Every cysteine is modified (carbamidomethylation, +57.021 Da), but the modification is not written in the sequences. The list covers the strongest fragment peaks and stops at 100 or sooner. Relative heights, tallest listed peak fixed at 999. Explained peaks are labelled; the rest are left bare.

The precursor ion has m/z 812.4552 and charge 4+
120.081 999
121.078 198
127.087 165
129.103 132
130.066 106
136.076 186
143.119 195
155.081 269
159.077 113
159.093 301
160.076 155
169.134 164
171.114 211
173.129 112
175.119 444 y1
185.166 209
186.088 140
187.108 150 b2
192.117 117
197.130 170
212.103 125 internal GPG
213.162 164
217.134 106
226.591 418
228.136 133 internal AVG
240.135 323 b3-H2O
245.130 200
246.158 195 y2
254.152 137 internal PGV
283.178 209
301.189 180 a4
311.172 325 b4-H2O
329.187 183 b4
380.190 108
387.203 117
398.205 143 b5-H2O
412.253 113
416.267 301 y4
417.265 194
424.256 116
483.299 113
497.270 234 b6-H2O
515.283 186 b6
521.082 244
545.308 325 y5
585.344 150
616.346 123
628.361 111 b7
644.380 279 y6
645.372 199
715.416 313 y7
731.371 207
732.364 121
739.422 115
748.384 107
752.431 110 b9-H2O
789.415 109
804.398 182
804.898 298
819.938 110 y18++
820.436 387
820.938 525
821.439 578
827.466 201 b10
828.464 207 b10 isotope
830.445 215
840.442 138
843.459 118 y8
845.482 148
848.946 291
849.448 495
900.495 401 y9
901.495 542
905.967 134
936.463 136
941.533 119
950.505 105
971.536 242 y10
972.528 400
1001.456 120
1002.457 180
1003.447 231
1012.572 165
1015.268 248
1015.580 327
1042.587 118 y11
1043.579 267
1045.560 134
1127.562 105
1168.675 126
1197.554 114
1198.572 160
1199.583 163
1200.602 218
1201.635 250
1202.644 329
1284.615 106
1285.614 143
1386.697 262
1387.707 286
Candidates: {"VSAASVIAAGLAVGLASIGPGVGQGTAAGQAVEGIAR": 0.90}
PTMs: none | Formula: C140H240N42O46 | Monoisotopic mass: 3245.7732 Da | Error: +5.7 ppm | Share of listed intensity explained: 26% | Measured neutral mass: 3245.792 Da | Termini: one end was not made by the enzyme

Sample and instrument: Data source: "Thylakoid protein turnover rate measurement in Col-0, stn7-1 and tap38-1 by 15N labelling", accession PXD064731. Source species: Arabidopsis thaliana. Thylakoid proteins reduced (TCEP), alkylated (iodoacetamide), trypsin in-solution digest, C18 desalting; nano-LC (Ultimate 3000, PepMap C18) on Orbitrap Exploris 240 with a long acetonitrile gradient; 15N metabolic labelling for turnover. The sample: strain: Col-0; genotype: wild type; treatment: 15N metabolic labelling. Protease used: trypsin. Instrument: Orbitrap Exploris 240 (fragmentation by HCD).